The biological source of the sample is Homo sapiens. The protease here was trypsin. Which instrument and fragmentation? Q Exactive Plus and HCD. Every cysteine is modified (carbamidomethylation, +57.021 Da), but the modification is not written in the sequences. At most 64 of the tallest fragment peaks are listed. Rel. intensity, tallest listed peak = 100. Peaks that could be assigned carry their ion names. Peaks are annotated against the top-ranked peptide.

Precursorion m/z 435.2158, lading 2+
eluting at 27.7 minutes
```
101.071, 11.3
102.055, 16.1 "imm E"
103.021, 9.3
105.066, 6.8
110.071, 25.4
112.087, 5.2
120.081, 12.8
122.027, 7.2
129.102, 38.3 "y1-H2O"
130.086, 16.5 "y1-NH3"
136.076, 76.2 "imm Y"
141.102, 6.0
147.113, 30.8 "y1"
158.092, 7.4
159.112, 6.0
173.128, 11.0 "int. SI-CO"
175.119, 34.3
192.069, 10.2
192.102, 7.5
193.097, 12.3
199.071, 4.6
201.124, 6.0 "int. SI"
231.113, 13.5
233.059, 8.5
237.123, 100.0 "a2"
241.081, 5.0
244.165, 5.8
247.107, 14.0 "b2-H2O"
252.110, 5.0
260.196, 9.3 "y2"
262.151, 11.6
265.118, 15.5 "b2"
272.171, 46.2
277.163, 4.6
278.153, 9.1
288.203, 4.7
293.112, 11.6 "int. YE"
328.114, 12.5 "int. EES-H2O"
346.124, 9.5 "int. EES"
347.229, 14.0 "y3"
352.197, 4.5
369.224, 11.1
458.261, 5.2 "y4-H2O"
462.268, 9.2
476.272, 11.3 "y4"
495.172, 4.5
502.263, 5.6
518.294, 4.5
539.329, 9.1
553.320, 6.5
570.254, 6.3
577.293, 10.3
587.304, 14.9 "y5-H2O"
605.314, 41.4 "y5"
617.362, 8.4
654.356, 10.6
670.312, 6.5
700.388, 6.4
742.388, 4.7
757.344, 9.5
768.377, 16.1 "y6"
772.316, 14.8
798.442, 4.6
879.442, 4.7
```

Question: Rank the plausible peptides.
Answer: TYEESIK [high, 99%]

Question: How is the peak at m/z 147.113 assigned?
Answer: You are looking at y1 at m/z 147.113, which corresponds to the last residue (K), charge 1+.

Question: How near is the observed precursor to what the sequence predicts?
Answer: The theoretical m/z is 435.2162, which gives an error of -0.9 ppm.